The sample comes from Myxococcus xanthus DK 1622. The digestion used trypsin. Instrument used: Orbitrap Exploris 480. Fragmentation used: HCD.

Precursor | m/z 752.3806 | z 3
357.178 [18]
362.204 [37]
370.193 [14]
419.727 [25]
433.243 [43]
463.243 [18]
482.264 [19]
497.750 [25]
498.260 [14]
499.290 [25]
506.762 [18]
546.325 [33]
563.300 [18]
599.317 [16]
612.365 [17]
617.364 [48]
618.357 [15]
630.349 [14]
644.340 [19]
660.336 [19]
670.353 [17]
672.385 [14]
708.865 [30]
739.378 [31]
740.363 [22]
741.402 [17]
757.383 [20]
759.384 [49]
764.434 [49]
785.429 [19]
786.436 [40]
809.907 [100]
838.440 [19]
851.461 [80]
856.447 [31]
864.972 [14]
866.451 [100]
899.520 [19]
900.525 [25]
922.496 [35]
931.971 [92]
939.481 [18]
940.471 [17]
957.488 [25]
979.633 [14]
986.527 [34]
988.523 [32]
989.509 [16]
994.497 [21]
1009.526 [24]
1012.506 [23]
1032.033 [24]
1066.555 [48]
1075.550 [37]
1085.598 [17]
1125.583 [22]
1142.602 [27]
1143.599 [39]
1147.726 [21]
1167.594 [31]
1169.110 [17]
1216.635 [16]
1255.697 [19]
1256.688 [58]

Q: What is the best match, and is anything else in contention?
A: LTANVLEDTMTGSASFALAGTGK
Estimated confidence: almost certain

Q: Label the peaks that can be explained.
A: y4+ = 362.204; y5+ = 433.243; b5-NH3+ = 482.264; b5+ = 499.290; y6+ = 546.325; b6+ = 612.365; y7+ = 617.364; b7+ = 741.402; y8+ = 764.434; b8-H2O+ = 838.440; y9+ = 851.461; b8+ = 856.447; y10+ = 922.496; b9-H2O+ = 939.481; b9-NH3+ = 940.471; b9+ = 957.488; y11+ = 1009.526; y12+ = 1066.555; y13+ = 1167.594
Likely also present: TALQNAASVSSLMLTTEAMVAERPKEEK (4+), giving b6+ = 599.317; y5+ = 630.349; b7+ = 670.353; b8+ = 757.383; y8+ = 986.527; y9+ = 1085.598; b12+ = 1143.599; y10+ = 1216.635